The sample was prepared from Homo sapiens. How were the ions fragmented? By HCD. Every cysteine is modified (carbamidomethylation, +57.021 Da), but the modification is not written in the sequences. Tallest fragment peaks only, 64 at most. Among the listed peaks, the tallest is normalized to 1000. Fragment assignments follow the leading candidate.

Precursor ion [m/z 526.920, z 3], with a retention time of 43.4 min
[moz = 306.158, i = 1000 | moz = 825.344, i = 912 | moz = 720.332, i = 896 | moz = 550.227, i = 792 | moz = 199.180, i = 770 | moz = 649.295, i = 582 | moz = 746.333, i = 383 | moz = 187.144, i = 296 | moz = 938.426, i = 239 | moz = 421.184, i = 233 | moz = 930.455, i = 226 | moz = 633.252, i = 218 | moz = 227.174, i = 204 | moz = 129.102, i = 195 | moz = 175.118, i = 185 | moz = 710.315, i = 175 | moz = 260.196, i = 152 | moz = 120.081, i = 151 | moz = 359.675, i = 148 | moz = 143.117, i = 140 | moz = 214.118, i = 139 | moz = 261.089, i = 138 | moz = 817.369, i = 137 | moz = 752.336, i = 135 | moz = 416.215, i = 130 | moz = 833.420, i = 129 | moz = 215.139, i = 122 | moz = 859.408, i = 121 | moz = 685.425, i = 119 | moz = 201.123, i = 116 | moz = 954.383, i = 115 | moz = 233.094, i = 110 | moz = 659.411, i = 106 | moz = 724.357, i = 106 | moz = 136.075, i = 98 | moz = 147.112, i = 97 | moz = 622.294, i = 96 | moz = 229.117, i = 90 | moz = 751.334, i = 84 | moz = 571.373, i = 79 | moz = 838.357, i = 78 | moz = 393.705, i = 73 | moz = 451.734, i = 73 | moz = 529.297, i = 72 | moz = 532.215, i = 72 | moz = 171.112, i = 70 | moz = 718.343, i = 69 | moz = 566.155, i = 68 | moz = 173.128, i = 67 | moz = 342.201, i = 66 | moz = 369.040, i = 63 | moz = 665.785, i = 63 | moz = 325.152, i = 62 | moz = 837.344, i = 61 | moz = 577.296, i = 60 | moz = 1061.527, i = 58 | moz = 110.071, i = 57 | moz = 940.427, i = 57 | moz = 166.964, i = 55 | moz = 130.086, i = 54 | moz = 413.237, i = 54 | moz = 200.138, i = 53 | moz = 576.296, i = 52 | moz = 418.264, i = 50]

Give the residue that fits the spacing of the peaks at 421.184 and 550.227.
The gap amounts to 129.043; the matching residue is glutamate (E) at residue mass 129.043.

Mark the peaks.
{"y1 +R": 175.12, "y2 +M": 306.16, "y3 +D": 421.18, "y4 +E": 550.23, "y5 +V": 649.30, "y5++": 325.15, "y6 +A": 720.33, "y7 +L": 833.42, "y9 +DI": 1061.53, "y12++ +EEK": 724.36, "b2 +ME": 261.09, "b5 +EKD": 633.25, "b6 +I": 746.33, "b8 +LA": 930.46, "y4-H2O": 532.22, "a2": 233.09, "a6": 718.34, "internal AV-CO": 143.12, "internal AV": 171.11, "internal IL-CO": 199.18, "internal DI-CO": 201.12, "internal IL": 227.17, "internal DI": 229.12, "internal DIL": 342.20, "internal DILA": 413.24}

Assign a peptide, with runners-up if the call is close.
#1 MEEKDILAVEDMR	0.99

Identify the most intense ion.
That peak, m/z 306.158, is y2: the last 2 residues (MR), charge 1+.

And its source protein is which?
Ubiquitin carboxyl-terminal hydrolase 25 (USP25, Q9UHP3), residues 974 to 986.

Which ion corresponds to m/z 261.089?
You are looking at b2 at m/z 261.089, which corresponds to the first 2 residues (ME), charge 1+.

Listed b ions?
b2, b5, b6 and b8.